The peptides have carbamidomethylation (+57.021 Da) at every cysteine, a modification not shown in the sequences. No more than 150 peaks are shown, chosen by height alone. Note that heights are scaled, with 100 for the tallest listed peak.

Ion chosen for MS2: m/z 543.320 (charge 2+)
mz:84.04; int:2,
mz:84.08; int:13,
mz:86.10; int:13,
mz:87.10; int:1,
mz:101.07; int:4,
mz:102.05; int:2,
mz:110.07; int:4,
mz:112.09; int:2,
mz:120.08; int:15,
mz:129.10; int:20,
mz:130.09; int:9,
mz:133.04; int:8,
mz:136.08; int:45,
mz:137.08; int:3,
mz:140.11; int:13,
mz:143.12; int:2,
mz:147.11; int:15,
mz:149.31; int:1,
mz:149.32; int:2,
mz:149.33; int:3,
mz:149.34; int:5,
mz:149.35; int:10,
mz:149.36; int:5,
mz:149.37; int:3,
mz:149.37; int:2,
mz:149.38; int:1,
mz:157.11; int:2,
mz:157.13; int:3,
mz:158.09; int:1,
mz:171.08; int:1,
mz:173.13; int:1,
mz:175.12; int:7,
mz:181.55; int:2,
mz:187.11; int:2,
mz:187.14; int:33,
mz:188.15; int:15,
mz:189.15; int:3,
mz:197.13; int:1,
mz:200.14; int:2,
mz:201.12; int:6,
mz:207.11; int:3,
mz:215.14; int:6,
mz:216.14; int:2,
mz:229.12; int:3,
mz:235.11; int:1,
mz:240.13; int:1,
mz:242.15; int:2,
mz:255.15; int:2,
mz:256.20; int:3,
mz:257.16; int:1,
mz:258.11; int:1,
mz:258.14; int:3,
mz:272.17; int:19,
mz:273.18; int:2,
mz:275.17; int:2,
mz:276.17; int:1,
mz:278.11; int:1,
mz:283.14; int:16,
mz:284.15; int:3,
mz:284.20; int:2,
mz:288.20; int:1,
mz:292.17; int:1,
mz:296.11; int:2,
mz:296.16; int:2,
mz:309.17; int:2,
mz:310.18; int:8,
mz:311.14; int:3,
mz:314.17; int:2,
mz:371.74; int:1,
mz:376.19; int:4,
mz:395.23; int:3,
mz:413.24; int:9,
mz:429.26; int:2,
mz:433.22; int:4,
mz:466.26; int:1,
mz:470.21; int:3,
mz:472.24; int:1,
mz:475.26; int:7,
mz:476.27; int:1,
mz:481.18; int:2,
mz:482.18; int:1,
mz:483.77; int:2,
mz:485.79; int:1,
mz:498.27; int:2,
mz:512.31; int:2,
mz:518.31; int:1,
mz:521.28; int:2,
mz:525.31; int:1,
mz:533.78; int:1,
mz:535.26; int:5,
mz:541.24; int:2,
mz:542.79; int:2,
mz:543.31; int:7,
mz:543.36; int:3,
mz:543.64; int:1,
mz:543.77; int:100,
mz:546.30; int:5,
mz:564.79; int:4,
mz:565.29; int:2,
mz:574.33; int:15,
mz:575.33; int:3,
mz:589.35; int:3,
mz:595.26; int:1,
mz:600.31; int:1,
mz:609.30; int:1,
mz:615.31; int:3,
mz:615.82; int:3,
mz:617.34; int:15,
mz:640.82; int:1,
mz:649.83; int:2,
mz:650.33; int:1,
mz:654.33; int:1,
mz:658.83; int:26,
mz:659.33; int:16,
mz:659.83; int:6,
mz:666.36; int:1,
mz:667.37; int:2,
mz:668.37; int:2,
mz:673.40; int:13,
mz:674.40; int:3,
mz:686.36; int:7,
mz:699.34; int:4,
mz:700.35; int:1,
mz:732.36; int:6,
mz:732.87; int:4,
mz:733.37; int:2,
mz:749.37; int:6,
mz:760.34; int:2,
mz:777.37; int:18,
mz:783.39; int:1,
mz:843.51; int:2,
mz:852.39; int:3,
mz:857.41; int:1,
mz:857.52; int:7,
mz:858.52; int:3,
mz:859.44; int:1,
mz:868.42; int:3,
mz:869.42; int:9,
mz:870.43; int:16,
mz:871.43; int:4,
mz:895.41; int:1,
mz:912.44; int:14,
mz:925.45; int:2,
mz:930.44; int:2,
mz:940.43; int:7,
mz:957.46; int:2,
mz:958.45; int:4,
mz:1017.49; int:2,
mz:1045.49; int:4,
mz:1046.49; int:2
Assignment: VEK[Propionyl]VVVSNR
Assignment confidence: 0.40
Observed mass: 1084.625 Da
Matched peaks: 574.33 = y5 | 673.40 = y6 | 413.24 = b3 | 175.12 = y1 | 857.52 = y7 | 475.26 = y4 | 201.12 = a2 | 376.19 = y3 | 395.23 = b3-H2O | 229.12 = b2 | 575.33 = y5 iso1 | 674.40 = y6 iso1 | 858.52 = y7 iso1 | 84.04 = immonium E-H2O | 429.26 = y7^2 | 102.05 = immonium E | 157.11 = y1-H2O | 112.09 = immonium R-NH3 | 512.31 = b4 | 158.09 = y1-NH3 | 476.27 = y4 iso1

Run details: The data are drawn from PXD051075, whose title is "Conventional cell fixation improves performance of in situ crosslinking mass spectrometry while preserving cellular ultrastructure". The study's record names Escherichia coli and Homo sapiens. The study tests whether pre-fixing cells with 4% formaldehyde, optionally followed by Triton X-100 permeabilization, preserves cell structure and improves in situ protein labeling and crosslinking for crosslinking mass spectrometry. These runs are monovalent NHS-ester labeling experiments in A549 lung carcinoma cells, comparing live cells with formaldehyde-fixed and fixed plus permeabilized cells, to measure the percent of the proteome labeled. Experimental condition: strain: A549; material: cells; treatment: no fixation; dose: 1 mM labeling reagent; time: 30 min labeling; medium: Ham's F-12K with 10% FBS. The peptides come from proteins digested with trypsin. MS2 spectra: HCD, acquired on Orbitrap Eclipse.